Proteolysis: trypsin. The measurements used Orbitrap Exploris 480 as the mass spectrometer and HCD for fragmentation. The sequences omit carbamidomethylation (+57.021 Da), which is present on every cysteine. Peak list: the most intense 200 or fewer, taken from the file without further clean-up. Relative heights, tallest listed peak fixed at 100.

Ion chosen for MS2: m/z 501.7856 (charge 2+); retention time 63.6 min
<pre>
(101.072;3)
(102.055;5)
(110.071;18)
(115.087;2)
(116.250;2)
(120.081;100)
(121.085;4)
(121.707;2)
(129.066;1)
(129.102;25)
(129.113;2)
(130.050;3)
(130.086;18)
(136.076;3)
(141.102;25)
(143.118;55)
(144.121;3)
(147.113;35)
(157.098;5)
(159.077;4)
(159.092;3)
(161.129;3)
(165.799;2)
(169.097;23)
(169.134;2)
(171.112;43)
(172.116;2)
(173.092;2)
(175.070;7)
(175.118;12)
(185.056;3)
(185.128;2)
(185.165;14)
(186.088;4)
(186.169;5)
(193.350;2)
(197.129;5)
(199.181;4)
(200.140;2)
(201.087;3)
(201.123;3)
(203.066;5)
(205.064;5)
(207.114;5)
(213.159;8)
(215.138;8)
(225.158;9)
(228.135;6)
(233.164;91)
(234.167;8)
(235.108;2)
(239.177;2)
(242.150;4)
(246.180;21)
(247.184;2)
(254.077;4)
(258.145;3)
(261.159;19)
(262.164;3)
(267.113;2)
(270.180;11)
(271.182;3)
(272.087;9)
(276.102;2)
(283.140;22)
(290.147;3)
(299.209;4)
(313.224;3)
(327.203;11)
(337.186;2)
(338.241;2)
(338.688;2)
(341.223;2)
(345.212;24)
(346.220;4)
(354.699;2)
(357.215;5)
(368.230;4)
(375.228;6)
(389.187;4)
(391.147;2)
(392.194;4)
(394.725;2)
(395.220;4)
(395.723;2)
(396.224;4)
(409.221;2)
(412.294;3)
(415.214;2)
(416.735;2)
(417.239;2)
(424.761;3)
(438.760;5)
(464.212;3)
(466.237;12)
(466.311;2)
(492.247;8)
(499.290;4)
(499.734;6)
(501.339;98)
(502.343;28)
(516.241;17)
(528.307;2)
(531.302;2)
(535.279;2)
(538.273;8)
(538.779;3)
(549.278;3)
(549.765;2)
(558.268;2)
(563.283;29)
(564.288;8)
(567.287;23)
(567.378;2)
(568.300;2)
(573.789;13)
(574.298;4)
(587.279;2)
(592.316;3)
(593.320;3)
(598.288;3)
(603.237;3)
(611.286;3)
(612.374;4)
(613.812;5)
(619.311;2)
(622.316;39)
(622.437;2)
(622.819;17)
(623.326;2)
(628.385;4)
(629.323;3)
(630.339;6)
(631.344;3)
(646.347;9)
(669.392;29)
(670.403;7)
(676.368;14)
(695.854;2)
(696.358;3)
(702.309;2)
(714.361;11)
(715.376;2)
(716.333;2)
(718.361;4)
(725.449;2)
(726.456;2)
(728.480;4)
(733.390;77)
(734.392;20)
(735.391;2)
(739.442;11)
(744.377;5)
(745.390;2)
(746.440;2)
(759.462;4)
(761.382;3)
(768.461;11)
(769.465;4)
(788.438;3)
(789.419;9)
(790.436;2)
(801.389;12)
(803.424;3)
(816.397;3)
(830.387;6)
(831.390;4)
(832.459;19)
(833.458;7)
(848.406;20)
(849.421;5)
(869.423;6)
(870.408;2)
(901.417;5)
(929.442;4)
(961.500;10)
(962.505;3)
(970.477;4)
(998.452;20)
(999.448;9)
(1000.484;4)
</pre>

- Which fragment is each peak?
  * 147.11 = y1 +K
* 345.21 = y3 +PT
* 492.25 = y4 +M(ox)
* 563.28 = y5 +A
* 676.37 = y6 +I
* 338.69 = y6 2+
* 733.39 = y7 +G
* 832.46 = y8 +V
* 416.74 = y8 2+
* 171.11 = b2 +GL
* 270.18 = b3 +V
* 327.20 = b4 +G
* 129.10 = y1-H2O
* 130.09 = y1-NH3
* 499.29 = y5-CH4SO
* 612.37 = y6-CH4SO
* 669.39 = y7-CH4SO
* 715.38 = y7-H2O
* 768.46 = y8-CH4SO
* 143.12 = a2
* 299.21 = a4
* 242.15 = int. GIA
* 389.19 = int. GIAM(ox)
* 144.12 = a2 isotope
* 172.12 = b2 isotope
* 271.18 = b3 isotope
* 417.24 = y8 2+ isotope
* 564.29 = y5 isotope
* 734.39 = y7 isotope
* 735.39 = y7 2nd isotope
* 769.47 = y8-CH4SO isotope
* 833.46 = y8 isotope

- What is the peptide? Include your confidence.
  GLVGIAM(ox)PTK, firm
Probably mixed in: DSSFTGSFR, charge 2, m/z 502.23; its peaks: y1 175.12, b2 203.07, y3 409.22, y4 466.24, y5 567.29, y7 801.39